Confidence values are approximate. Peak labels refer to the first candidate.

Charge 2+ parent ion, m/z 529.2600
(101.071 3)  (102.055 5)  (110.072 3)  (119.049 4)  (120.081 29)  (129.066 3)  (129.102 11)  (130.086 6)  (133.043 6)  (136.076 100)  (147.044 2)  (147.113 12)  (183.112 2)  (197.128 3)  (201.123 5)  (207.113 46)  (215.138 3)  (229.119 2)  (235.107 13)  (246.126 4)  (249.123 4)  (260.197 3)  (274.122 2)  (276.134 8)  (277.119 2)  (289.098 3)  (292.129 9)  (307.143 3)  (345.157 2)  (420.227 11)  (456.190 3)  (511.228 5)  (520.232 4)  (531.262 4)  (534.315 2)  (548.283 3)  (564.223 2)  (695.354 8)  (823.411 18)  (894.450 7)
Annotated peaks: y1 +K at 147.113; y2 +L at 260.197; y3 +C[Carbamidomethyl] at 420.227; y4 +Q at 548.283; y5 +F at 695.354; y7 +GA at 823.411; y8 +A at 894.450; b2 +YA at 235.107; b3 +G at 292.129; y1-H2O at 129.102; y1-NH3 at 130.086; y4-NH3 at 531.262; b3-H2O at 274.122; b4-H2O at 345.157; a2 at 207.113; int(AG) at 129.066; int(FQ) at 276.134; int(QC[Carbamidomethyl]) at 289.098; immonium Q at 101.071; immonium F at 120.081; immonium C(cam) at 133.043; immonium Y at 136.076
Candidate: YAGAFQC[Carbamidomethyl]LK
Estimated confidence: 99%
Other possibilities: none
Formula: C48H72N12O13S
Precursor mass error: -0.8 ppm
Explained intensity: 85%
Observed mass: 1056.505 Da
Residues whose order the peaks leave open: none

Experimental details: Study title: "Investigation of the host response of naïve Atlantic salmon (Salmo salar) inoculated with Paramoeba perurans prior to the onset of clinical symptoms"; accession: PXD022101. Sample from Salmo salar. Protease used: trypsin. Mass spectrometer Q Exactive, fragmentation HCD.